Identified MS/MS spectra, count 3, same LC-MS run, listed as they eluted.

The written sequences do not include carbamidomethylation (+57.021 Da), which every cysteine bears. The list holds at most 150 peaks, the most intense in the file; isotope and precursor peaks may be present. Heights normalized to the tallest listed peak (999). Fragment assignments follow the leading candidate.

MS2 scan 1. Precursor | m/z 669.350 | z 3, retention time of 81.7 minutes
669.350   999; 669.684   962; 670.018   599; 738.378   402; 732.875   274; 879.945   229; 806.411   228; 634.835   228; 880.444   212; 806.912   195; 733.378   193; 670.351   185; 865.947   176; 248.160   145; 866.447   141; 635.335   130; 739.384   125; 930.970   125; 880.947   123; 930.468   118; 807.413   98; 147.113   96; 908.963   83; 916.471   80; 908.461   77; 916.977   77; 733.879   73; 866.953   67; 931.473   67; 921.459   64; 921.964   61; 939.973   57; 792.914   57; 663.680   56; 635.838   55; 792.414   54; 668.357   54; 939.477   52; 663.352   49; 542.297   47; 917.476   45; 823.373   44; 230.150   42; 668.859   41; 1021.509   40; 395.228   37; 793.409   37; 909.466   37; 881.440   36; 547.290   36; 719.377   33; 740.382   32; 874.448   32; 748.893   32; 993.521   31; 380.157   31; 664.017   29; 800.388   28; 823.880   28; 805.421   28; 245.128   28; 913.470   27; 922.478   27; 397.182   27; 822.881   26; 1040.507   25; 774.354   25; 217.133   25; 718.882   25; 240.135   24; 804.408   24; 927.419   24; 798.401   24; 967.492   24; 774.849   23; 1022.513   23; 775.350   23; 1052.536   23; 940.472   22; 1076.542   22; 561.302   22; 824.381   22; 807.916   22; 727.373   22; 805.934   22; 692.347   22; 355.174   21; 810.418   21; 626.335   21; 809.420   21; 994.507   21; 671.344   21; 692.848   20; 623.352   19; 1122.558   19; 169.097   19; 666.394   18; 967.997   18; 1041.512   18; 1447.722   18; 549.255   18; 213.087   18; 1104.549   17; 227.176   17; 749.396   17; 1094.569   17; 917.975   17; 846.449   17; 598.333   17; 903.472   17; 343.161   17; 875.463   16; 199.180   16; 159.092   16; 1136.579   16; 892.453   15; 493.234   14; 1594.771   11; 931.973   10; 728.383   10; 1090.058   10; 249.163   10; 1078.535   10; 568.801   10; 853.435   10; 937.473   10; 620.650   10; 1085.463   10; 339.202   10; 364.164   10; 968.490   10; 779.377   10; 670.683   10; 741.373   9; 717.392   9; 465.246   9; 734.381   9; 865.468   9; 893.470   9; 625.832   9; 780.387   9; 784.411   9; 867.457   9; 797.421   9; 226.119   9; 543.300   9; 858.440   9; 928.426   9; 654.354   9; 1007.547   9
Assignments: y(1) (147.113), IL-28 internal (199.180), a(2) (213.087), IL internal (227.176), y(2)-18 (230.150), y(2) (248.160), y(2) isotope (249.163), b(3)-17 (380.157), y(3) (395.228), b(3) (397.182), y(4) (542.297), y(4) isotope (543.300), b(9)(2+) (547.290), b(5) (623.352), y(10)-18(2+) (625.832), y(10)(2+) (634.835), y(10)(2+) isotope (635.335), y(10)(2+) 2nd isotope (635.838), prec-18(3+) (663.352), prec-18(3+) isotope (663.680), prec-18(3+) 2nd isotope (664.017), prec(3+) (669.350), prec(3+) isotope (669.684), prec(3+) 2nd isotope (670.018), prec(3+) 3rd isotope (670.351), y(5) (671.344), y(11)(2+) (692.347), y(11)(2+) isotope (692.848), b(12)(2+) (732.875), b(12)(2+) isotope (733.378), b(12)(2+) 2nd isotope (733.879), b(12)(2+) 3rd isotope (734.381), b(6) (738.378), b(6) isotope (739.384), b(6) 2nd isotope (740.382), y(12)(2+) (748.893), y(12)(2+) isotope (749.396), y(6) (800.388), b(13)(2+) (806.411), b(13)(2+) isotope (806.912), b(13)(2+) 2nd isotope (807.413), b(13)(2+) 3rd isotope (807.916), b(7) (809.420), b(7) isotope (810.418), b(14)(2+) (879.945), b(14)(2+) isotope (880.444), b(14)(2+) 2nd isotope (880.947), y(7) (913.470), b(15)-18(2+) (921.459), b(15)-18(2+) isotope (921.964), b(15)(2+) (930.468), b(15)(2+) isotope (930.970), b(15)(2+) 2nd isotope (931.473), b(15)(2+) 3rd isotope (931.973), b(8) (937.473), y(8)-17 (1052.536), b(9)-17 (1076.542), b(12)-17 (1447.722), b(13)-17 (1594.771)
Putative peptide: [-17.0265]-QERILDAQRLEEFFTK - 0.99
Calculated mass: 2005.0269 Da
From protein: DNA endonuclease RBBP8 (RBBP8, Q99708)
Location: 47-62
Precursor neutral mass: 2005.028 Da

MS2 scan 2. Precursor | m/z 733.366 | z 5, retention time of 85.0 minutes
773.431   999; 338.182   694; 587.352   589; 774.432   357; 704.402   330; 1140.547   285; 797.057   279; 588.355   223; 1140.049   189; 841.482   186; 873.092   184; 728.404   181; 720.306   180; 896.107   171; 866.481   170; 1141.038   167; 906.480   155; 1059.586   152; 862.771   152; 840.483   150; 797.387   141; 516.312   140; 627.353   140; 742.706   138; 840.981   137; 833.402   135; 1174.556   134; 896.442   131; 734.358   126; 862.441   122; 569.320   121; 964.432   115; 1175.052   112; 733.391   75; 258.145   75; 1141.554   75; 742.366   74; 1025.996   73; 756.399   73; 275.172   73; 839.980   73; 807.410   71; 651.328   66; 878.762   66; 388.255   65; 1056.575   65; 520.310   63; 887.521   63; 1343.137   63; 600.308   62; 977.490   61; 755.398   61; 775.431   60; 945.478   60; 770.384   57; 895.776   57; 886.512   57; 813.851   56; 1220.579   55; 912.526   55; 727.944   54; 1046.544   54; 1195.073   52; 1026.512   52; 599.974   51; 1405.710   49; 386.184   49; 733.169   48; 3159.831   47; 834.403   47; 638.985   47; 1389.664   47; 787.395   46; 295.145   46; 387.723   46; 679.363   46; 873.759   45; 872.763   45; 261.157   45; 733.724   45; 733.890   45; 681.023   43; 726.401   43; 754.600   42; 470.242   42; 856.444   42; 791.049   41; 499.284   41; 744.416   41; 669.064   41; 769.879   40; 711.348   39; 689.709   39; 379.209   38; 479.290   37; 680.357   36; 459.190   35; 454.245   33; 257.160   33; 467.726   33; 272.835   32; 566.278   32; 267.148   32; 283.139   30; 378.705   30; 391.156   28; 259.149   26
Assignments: y(2)-18 (257.160), y(2)-17 (258.145), y(2)-17 isotope (259.149), y(2) (275.172), b(3) (338.182), y(6)-17(2+) (378.705), y(6)-17(2+) isotope (379.209), WAQ internal (386.184), y(3) (388.255), PMLQ internal (470.242), y(4)-17 (499.284), y(4) (516.312), b(5) (566.278), y(5) (587.352), y(5) isotope (588.355), b(6) (679.363), prec(5+) (733.169), b(19)(3+) (742.366), b(19)(3+) isotope (742.706), y(6)-17 (756.399), y(6) (773.431), y(6) isotope (774.432), y(6) 2nd isotope (775.431), b(7) (807.410), b(15)-18(2+) (862.441), b(22)(3+) (872.763), b(22)(3+) isotope (873.092), y(7) (886.512), y(7) isotope (887.521), b(8) (906.480), y(8) (1046.544)
Putative peptide: THVPMLQVWTADKPHPQEEYLDCLWAQIQK at M+1 - 0.85; something unlisted - 0.15
Calculated mass: 3660.7857 Da
From protein: Nuclear cap-binding protein subunit 1 (NCBP1, Q09161)
Location: 209-238
Precursor neutral mass: 3661.794 Da (M+1 peak)

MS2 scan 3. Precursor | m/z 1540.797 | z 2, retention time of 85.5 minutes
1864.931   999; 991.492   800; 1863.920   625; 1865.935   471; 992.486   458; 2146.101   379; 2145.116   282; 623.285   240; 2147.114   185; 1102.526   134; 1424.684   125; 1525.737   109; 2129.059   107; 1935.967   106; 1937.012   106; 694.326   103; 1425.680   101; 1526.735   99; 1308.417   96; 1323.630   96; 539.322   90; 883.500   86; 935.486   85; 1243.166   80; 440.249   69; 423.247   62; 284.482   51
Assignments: PQLT internal (440.249), y(6) (623.285), y(7) (694.326), b(10) (935.486), y(10) (991.492), y(11)-17 (1102.526), y(13) (1323.630), y(14) (1424.684), y(14) isotope (1425.680), y(15) (1525.737), y(15) isotope (1526.735), y(18) (1863.920), y(18) isotope (1864.931), y(18) 2nd isotope (1865.935), y(21) (2145.116)
Putative peptide: ISAVFSVSGSPLAPQLTTGFQPSLASSGMNK at M+1 - 0.90
Calculated mass: 3078.5696 Da
From protein: Zinc finger MYM-type protein 4 (ZMYM4, Q5VZL5)
Location: 297-327
Precursor neutral mass: 3079.579 Da (M+1 peak)

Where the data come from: The sample was obtained from Homo sapiens. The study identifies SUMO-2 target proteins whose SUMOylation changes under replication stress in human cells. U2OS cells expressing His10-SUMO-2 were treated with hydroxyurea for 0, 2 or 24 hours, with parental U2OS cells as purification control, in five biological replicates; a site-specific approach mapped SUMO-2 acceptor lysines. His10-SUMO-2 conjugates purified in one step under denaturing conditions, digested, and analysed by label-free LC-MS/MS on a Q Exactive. Recorded for this sample: strain: U2OS; treatment: untreated; time: 0 h; extract: His10-SUMO-2 conjugate purification (denaturing). Peptides were produced with trypsin as the protease. Peptide fragmentation: HCD.